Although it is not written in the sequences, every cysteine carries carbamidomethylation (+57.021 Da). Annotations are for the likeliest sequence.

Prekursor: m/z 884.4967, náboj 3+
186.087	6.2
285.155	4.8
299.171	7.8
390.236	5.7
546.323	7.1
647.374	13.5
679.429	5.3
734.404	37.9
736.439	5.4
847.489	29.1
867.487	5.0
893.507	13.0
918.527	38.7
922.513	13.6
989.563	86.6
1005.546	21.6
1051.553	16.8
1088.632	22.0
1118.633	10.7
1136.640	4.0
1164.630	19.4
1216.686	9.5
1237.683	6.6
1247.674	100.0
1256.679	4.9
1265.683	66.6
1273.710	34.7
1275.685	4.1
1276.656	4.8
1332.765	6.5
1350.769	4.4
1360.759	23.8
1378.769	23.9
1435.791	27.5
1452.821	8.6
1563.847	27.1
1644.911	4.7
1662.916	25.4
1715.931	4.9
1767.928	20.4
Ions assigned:
- b12-H2O, 1247.67
- y11, 989.56
- b12, 1265.68
- y10, 918.53
- y8, 734.40
- y14, 1273.71
- y9, 847.49
- b14, 1435.79
- b15, 1563.85
- b16, 1662.92
- b13, 1378.77
- b13-H2O, 1360.76
- y12, 1088.63
- b11, 1164.63
- b10, 1051.55
- b9, 922.51
- y7, 647.37
- y13, 1216.69
- int IGQ, 299.17
- y6, 546.32
- a12, 1237.68
- int GQ, 186.09
- y4, 390.24
- b7, 736.44
- b6, 679.43
- b17++, 867.49
- b17-H2O, 1715.93
- y14-NH3, 1256.68
- int NLG, 285.16
- b16-H2O, 1644.91
- a13, 1350.77
- a11, 1136.64
Peptide call: RPVVNLGGET[+27.9949]LTIGQVAAISTVGGSVK
Estimated confidence: 65%
Alternatives: RPVVNLGGETLT[+27.9949]IGQVAAISTVGGSVK (confidence 20%)
The peaks do not settle the modification site.
Measured neutral mass: 2650.468 Da

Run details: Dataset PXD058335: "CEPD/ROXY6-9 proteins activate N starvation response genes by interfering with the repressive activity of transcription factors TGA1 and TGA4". The sample was prepared from Arabidopsis thaliana. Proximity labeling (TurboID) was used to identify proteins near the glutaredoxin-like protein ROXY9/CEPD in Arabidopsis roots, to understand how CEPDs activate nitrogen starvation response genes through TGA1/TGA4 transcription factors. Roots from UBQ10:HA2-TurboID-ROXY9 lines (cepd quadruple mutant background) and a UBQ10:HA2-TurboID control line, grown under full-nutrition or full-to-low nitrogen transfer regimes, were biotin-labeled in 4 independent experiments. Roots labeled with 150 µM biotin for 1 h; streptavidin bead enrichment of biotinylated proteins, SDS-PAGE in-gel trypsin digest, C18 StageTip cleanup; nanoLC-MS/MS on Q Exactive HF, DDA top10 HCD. The sample: strain: Col-0; material: root; treatment: biotin 150 µM, 1 h; extract: streptavidin pull-down of biotinylated proteins. Enzyme: trypsin. Instrument used: Q Exactive HF. The software merged each recognised isotope cluster into one peak at charge 1.